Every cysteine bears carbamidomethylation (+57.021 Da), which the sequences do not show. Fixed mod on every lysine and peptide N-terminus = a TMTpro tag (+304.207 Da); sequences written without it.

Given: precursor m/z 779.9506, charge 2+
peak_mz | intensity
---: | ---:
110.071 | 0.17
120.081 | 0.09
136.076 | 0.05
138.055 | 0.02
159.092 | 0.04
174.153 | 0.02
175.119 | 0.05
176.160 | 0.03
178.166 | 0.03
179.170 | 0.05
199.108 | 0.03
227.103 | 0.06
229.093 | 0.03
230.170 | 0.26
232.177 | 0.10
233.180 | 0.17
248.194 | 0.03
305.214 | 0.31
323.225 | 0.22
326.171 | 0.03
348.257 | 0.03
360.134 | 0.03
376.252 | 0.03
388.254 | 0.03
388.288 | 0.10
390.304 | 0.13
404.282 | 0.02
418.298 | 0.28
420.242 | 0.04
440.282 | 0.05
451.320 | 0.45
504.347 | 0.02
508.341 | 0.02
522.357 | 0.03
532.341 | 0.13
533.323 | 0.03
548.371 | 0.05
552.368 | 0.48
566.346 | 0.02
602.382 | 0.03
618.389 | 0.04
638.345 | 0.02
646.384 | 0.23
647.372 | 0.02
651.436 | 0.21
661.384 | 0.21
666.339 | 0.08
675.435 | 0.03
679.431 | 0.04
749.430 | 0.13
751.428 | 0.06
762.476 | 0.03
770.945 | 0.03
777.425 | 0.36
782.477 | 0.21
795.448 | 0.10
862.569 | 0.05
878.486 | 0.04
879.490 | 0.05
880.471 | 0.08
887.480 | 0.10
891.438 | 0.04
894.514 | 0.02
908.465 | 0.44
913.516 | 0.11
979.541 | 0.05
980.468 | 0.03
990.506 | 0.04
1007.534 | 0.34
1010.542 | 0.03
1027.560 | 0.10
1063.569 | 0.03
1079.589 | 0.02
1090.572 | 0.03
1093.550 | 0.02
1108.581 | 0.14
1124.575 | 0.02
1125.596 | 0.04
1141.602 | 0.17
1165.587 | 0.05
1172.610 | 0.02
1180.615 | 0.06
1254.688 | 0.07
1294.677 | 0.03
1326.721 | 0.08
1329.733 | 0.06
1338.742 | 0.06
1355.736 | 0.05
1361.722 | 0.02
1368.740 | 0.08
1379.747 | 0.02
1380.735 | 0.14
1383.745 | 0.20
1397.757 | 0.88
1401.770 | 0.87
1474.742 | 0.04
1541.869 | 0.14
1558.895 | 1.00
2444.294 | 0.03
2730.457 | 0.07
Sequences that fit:
#1 LNNMMVTK (almost certain, 99%)
PTMs: only the fixed ones
Formula: C55[13C]14H121N13[15N]4O18S2
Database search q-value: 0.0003
From protein: Gamma-aminobutyric acid receptor subunit alpha-4 (Gabra4, P28471)
Protein positions: 119-126
Protein's organism: Rattus norvegicus
Order not shown by the fragments: none
Peak assignments: 305.214 tag ion, 360.134 int NNM, 390.304 a1, 418.298 b1, 451.320 y1, 504.347 a2, 532.341 b2, 552.368 y2, 618.389 a3, 646.384 b3, 651.436 y3, 749.430 a4, 770.945 parent-18^2+, 777.425 b4, 782.477 y4, 880.471 a5, 891.438 b5-17, 908.465 b5, 913.516 y5, 979.541 a6, 990.506 b6-17, 1007.534 b6, 1010.542 y6-17, 1027.560 y6, 1090.572 b7-18, 1108.581 b7, 1124.575 y7-17, 1141.602 y7, 1558.895 parent

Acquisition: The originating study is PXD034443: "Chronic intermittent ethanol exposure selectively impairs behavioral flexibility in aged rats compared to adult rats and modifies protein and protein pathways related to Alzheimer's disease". The sample material stems from Rattus norvegicus. Recorded for this sample: material: hippocampus; time: aged (70 weeks old at start); tmt mix: ethanol gavage and water gavage rats; fraction: 18. Proteolysis: trypsin. Measured on Q Exactive HF.